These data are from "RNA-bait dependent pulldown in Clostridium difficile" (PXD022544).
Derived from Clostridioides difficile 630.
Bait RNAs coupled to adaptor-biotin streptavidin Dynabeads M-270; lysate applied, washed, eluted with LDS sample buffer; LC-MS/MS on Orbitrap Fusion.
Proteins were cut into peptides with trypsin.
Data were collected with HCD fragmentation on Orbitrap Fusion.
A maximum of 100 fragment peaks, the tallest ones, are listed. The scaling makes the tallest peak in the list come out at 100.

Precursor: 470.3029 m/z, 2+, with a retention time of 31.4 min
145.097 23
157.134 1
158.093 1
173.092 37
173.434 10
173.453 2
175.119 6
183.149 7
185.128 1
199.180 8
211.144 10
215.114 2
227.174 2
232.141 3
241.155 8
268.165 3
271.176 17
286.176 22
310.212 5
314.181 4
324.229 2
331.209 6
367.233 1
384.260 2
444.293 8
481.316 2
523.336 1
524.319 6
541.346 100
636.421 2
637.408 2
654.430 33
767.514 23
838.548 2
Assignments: y1 at 175.119, y2 at 232.141, y3 at 331.209, y4 at 444.293, y5 at 541.346, y5++ at 271.176, y6 at 654.430, y7 at 767.514, y7++ at 384.260, y8 at 838.548, b2 at 173.092, b3 at 286.176, y1-NH3 at 158.093, y2-NH3 at 215.114, y3-NH3 at 314.181, y5-NH3 at 524.319, y6-NH3 at 637.408, b3-H2O at 268.165, a2 at 145.097, internal AI-CO at 157.134, internal LP-CO at 183.149, internal AI at 185.128, internal IL-CO at 199.180, internal LP at 211.144, internal IL at 227.174, internal PLV at 310.212, internal ILP at 324.229, internal PLVG at 367.233
Putative peptide: TAILPLVGR
Estimated confidence: 99%
Other contenders: none
Formula: C43H78N12O11
Monoisotopic mass: 938.5913 Da
Error: -0.1 ppm
Intensity explained: 93%
Bonds covered: 8 of 8
Protein: Valine--tRNA ligase (valS, Q180A1)
Location: 248-256
Measured neutral mass: 938.591 Da
Order not shown by the fragments: none